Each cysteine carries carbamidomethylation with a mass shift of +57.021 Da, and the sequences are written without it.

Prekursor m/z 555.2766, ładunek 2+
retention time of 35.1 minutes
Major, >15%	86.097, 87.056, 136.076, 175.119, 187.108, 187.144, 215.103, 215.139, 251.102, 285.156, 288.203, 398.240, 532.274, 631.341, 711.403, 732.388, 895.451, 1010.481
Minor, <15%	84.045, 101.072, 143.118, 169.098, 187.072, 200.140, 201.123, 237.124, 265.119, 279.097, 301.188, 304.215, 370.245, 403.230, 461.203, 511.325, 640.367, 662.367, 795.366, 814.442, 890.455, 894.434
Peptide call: VN[Deamidated]YTVEDIR, probability 99%
Molecular formula: C48H76N12O18
Precursor error: -1.3 ppm
Share of listed intensity explained: 62%
Bond coverage: 8 of 8
Protein: DNA-directed RNA polymerase subunit alpha (rpoA, P73297)
Residues: 176-184
Species: Synechocystis sp.
Precursor neutral mass: 1108.539 Da
Peak labels: immonium E-18 (84.045); immonium L/I (86.097); immonium Y (136.076); y1 (175.119); a2 (187.108); internal TV (201.123); b2 (215.103); internal YT-28 (237.124); internal N[Deamidated]Y-28 (251.102); internal YT (265.119); internal N[Deamidated]Y (279.097); y2 (288.203); y3 (403.230); b4-18 (461.203); y4 (532.274); y5 (631.341); y6 (732.388); y7 (895.451); y8 (1010.481)

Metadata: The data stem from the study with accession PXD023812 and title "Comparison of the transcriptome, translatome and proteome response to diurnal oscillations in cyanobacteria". The specimen is from Synechocystis sp. PCC 6803 substr. GT-I. Experimental condition: strain: PCC 6803 substrain GT-I; material: cells; medium: BG-11; setting: turbidostat photobioreactor, artificial day-night light regime, 7% CO2. The peptides come from proteins digested with trypsin. These are HCD spectra acquired on Q Exactive HF.